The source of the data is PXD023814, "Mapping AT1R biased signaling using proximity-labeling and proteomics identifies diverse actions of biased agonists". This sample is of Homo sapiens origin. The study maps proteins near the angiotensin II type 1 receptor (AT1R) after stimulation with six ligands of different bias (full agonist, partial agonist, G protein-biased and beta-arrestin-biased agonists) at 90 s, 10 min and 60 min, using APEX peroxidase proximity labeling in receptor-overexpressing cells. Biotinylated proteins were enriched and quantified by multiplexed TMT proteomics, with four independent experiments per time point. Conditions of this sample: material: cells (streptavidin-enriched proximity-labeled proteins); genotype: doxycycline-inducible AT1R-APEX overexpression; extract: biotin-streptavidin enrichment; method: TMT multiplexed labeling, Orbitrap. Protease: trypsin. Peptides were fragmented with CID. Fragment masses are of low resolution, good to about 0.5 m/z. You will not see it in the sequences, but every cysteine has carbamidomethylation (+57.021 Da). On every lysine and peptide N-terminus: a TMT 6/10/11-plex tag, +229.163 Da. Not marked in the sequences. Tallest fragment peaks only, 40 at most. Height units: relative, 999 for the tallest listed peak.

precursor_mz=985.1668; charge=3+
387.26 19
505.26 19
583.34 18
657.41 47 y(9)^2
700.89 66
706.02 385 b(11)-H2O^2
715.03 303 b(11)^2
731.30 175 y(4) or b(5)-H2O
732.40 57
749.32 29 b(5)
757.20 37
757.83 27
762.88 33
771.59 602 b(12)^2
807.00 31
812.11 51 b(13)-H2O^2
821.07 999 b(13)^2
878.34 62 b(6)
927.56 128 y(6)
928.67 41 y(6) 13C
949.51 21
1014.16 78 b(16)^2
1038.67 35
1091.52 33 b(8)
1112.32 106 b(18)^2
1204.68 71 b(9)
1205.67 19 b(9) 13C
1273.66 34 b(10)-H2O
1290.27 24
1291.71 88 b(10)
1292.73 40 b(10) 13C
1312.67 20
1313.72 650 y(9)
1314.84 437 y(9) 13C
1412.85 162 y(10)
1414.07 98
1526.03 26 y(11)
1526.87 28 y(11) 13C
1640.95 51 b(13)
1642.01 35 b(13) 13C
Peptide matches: {"DTSSEEVNLSHIVPCEPVPEEK": "almost certain"}
Modified residues: only the fixed ones
Monoisotopic mass: 2952.4792 Da
Precursor mass error: -0.2 ppm
Matched intensity: 90%
Cleavages seen: 10 of 21
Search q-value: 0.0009
Source protein: Spartin (SPART, Q8N0X7)
Location: 391-412
Protein's organism: Homo sapiens
Observed mass: 2952.479 Da